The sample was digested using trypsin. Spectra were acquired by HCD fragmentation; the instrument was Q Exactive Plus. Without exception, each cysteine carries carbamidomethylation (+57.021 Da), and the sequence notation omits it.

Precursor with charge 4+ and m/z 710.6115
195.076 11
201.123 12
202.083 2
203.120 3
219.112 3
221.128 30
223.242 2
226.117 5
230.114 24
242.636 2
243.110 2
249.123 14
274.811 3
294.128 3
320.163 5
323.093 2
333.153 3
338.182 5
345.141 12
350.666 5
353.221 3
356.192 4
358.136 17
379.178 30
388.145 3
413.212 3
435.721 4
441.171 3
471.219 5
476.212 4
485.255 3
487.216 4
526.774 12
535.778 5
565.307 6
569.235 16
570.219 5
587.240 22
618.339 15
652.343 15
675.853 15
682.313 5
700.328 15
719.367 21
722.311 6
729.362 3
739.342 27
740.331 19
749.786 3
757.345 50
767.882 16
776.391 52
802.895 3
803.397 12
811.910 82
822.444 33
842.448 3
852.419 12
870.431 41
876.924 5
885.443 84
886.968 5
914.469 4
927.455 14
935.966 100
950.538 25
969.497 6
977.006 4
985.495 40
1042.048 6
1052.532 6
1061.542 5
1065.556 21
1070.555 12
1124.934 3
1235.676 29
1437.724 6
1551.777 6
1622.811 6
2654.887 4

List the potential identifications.
TQDGGQIGIVTFANSDGLDKIGSNLYR
Confidence: 99%

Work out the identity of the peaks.
y17 2+ at 935.966 | y16 2+ at 885.443 | y15 2+ at 811.910 | y14 2+ at 776.391 | b8 at 757.345 | b9 at 870.431 | y18 2+ at 985.495 | y7 at 822.444 | int. TF-CO at 221.128 | y11 at 1235.676 | b8-H2O at 739.342 | y8 at 950.538 | b2 at 230.114 | b6 at 587.240 | y13 2+ at 719.367 | y9 at 1065.556 | int. QDGG at 358.136 | y14-NH3 2+ at 767.882 | b6-H2O at 569.235 | b7 at 700.328 | y5 at 652.343 | y11 2+ at 618.339 | y12 2+ at 675.853 | int. TF at 249.123 | y17-NH3 2+ at 927.455 | b9-H2O at 852.419 | y15-NH3 2+ at 803.397 | int. VT at 201.123 | b3 at 345.141 | b11 at 1070.555 | b11-H2O at 1052.532 | y14 at 1551.777 | b10 at 969.497 | y19 2+ at 1042.048 | y15 at 1622.811 | y13 at 1437.724 | y4 at 565.307 | y20-H2O 2+ at 1061.542 | y2 at 338.182 | b7-H2O at 682.313 | int. TFA at 320.163 | b6-NH3 at 570.219 | y16-NH3 2+ at 876.924 | int. GGQI at 356.192 | y15-H2O 2+ at 802.895 | int. ANSD at 388.145 | b5-H2O at 441.171 | int. FAN at 333.153 | int. FA at 219.112 | int. NS at 202.083 | int. GGQ at 243.110

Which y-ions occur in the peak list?
y2, y4, y5, y7, y8, y9, y11, y12, y13, y14, y15, y16, y17, y18 and y19.